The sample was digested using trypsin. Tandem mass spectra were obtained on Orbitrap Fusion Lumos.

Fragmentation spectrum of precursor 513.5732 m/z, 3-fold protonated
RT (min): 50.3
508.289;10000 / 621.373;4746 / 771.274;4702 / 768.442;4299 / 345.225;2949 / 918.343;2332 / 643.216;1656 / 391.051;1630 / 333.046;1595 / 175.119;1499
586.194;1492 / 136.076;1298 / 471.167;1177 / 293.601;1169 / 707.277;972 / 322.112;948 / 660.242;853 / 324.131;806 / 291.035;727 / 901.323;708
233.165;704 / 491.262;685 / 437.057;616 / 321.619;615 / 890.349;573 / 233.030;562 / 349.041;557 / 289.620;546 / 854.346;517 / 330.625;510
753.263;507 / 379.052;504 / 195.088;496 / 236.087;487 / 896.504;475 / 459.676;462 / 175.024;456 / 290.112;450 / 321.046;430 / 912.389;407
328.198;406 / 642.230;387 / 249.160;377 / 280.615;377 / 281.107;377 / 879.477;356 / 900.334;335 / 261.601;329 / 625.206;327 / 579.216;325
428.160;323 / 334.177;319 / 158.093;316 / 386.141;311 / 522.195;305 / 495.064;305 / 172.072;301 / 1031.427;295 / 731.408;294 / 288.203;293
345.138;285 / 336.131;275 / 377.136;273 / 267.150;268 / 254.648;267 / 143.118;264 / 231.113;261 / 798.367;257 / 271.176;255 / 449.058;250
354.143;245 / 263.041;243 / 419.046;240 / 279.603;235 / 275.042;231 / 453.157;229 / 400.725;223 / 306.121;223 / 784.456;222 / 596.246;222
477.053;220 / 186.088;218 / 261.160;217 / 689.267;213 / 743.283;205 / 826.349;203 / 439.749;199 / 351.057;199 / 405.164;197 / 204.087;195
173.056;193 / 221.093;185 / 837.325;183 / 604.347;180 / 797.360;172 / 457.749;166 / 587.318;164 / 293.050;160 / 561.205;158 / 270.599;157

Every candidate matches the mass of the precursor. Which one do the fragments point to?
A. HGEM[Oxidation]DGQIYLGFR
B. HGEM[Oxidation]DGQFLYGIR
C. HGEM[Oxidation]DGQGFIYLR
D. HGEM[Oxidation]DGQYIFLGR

The answer is B. For the b and y ions, the match counts are 13 for A, 21 for B, 14 for C and 14 for D.

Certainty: 0.99
Fragment matches: y1 (175.12), y2 (288.20), y3 (345.23), y4 (508.29), y4++ (254.65), y5 (621.37), y6 (768.44), y7 (896.50), b2 (195.09), b3 (324.13), b4 (471.17), b4++ (236.09), b5 (586.19), b5++ (293.60), b6 (643.22), b6++ (322.11), b7 (771.27), b7++ (386.14), b8 (918.34), b8++ (459.68), b9 (1031.43), y1-NH3 (158.09), y2-NH3 (271.18), y3-NH3 (328.20), y4-NH3 (491.26), y5-NH3 (604.35), y7-NH3 (879.48), b3-H2O (306.12), b4-H2O (453.16), b5-CH4SO (522.20), b6-CH4SO (579.22), b6-H2O (625.21), b7-CH4SO (707.28), b7-H2O (753.26), b7-H2O++ (377.14), b8-CH4SO (854.35), b8-H2O (900.33), b8-NH3 (901.32), a7 (743.28), a8 (890.35), int DG (173.06), int GQ (186.09), int YG (221.09), int FL-CO (233.17), int FL (261.16), int LYG (334.18), immonium Y (136.08)